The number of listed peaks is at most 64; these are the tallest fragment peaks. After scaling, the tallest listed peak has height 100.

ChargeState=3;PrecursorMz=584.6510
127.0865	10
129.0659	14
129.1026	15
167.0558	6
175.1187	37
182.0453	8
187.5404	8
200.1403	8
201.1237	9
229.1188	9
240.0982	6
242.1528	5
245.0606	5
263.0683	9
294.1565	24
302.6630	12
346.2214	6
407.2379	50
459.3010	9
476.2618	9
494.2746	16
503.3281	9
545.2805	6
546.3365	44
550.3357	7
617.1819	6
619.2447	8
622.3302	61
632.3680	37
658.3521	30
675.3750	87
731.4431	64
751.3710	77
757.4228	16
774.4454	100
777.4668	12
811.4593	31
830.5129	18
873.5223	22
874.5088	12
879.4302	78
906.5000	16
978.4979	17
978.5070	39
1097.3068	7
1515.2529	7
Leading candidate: HGVISQEQVVESLK(carb)R 90%
Mods: carbamylation on K14
Monoisotopic mass: 1750.9326 Da
Precursor mass error: -0.8 ppm
Intensity explained: 66%
Bonds covered: 12 of 14
Order not shown by the fragments: H1-V3
Interpreted peaks: y6 = 774.4454, y5 = 675.3750, b8 = 879.4302, b7 = 751.3710, b6 = 622.3302, b4 = 407.2379, y4 = 546.3365, y1 = 175.1187, y5-NH3 = 658.3521, b3 = 294.1565, y7 = 873.5223, b9 = 978.4979, y6-NH3 = 757.4228, b5 = 494.2746, b6-H2O++ = 302.6630, int. IS = 201.1237, int. VE = 229.1188, b5-H2O = 476.2618, y3 = 459.3010, y2 = 346.2214

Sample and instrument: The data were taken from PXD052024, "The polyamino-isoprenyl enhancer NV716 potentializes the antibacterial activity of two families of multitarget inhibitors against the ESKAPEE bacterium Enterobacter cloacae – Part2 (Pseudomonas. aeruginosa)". Origin (species): Pseudomonas aeruginosa BWHPSA046. Sample details: strain: PAO1; material: total cell lysate; extract: streptavidin enrichment of desthiobiotin-clicked proteins. Digestion enzyme: trypsin. Instrument | Q Exactive Plus. Where isotope peaks gave a fragment's charge, it was converted to its singly charged m/z.